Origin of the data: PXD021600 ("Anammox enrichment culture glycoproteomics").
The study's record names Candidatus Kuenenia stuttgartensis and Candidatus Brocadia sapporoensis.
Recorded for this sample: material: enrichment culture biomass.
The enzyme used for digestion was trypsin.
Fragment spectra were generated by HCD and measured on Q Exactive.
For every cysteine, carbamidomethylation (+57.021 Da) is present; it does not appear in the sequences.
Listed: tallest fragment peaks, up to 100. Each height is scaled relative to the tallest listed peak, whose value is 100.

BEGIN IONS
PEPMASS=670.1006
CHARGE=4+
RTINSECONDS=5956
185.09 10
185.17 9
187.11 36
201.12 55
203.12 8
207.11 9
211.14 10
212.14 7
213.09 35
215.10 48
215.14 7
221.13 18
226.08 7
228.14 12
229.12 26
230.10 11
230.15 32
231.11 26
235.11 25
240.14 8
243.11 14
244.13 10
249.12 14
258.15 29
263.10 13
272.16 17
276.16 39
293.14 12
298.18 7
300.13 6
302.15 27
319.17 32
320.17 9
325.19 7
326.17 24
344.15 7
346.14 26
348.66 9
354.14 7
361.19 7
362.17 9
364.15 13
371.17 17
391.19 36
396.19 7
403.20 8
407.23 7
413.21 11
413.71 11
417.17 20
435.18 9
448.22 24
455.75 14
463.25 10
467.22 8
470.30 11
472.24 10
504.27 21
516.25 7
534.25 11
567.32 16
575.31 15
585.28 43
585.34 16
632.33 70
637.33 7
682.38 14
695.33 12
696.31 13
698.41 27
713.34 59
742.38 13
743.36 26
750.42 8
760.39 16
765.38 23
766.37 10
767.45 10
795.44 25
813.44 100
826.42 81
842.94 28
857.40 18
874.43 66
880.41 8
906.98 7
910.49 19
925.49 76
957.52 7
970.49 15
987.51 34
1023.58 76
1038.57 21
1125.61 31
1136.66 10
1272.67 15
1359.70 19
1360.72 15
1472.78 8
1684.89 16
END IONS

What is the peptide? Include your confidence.
VDFTAVMTKPDISFSIVLQHEGSR (0.99)

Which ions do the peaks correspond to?
187.11 a2; 215.10 b2; 272.16 int TAV; 293.14 y5^2+; 302.15 int AVM; 319.17 y3; 326.17 int PDI; 346.14 int DFT-18; 348.66 y6-17^2+; 361.19 int MTK; 362.17 b3; 364.15 int DFT; 403.20 int TAVM; 413.21 int PDIS; 413.71 y7^2+; 448.22 y4; 463.25 y8^2+; 516.25 b5-18; 534.25 b5; 585.28 y5; 695.33 y6-18; 696.31 y6-17; 713.34 y6; 826.42 y7; 842.94 y15^2+; 906.98 y16^2+; 925.49 y8; 957.52 y17^2+; 1038.57 y9; 1125.61 y10; 1272.67 y11; 1359.70 y12; 1472.78 y13
Apparently also in the isolation window: DLDKILDPLLNQGAIDEK/3 at m/z 670.70, with 229.12 b2; 276.16 y2; 344.15 b3; 391.19 y3; 472.24 b4; 504.27 y4; 575.31 y5; 632.33 y6; 698.41 b6; 760.39 y7; 813.44 b7; 874.43 y8; 910.49 b8; 987.51 y9; 1023.58 b9; 1136.66 b10